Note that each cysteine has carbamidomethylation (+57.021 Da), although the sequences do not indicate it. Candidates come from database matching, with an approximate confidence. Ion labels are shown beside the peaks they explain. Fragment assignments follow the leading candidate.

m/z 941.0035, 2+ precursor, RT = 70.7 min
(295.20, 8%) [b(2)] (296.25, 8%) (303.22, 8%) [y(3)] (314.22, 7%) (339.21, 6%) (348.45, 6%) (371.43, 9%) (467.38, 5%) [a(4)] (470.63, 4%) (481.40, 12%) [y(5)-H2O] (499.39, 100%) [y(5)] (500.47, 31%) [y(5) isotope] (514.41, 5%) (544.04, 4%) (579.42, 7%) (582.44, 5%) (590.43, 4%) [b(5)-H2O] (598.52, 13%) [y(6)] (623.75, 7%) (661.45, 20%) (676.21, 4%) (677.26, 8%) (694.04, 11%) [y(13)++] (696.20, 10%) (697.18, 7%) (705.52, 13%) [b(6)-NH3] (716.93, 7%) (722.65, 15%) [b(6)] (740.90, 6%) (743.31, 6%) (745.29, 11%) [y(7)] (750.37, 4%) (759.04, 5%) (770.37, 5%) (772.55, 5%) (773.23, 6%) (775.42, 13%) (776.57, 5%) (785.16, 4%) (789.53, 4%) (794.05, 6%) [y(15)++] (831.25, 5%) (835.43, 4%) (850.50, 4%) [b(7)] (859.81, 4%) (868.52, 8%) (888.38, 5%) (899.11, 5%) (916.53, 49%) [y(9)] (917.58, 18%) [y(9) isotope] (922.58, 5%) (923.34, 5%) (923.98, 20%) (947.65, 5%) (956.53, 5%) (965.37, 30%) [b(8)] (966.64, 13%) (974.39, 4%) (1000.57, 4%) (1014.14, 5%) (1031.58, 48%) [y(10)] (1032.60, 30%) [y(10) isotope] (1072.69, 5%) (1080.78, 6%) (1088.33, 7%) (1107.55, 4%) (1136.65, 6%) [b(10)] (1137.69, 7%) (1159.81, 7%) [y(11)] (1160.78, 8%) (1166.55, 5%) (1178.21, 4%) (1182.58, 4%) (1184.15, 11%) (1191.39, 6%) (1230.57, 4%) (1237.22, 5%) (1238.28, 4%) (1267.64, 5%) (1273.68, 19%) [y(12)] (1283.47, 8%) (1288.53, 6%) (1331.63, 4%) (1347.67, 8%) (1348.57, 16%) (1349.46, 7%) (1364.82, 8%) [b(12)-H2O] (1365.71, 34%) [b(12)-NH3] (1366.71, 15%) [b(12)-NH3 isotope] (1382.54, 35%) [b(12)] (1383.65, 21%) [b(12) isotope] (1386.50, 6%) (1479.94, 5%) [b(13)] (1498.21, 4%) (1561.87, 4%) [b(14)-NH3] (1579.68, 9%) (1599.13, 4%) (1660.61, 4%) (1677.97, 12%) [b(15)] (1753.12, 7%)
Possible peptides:
1. FFAELNKN(deam)GNFVPVVGK | 0.99
Modified residues: deamidation on N8
Chemical formula: C89H133N21O24
Monoisotopic mass: 1879.9832 Da
Precursor error: +4.9 ppm
Intensity explained: 56%
Cleavages seen: 12 of 16
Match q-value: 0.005
Measured neutral mass: 1879.992 Da

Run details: Sample conditions: material: root nodule bacteroids. Digest: trypsin. Note that the data were acquired on LTQ Orbitrap with CID fragmentation. Expect fragment mass errors of up to 0.5 m/z.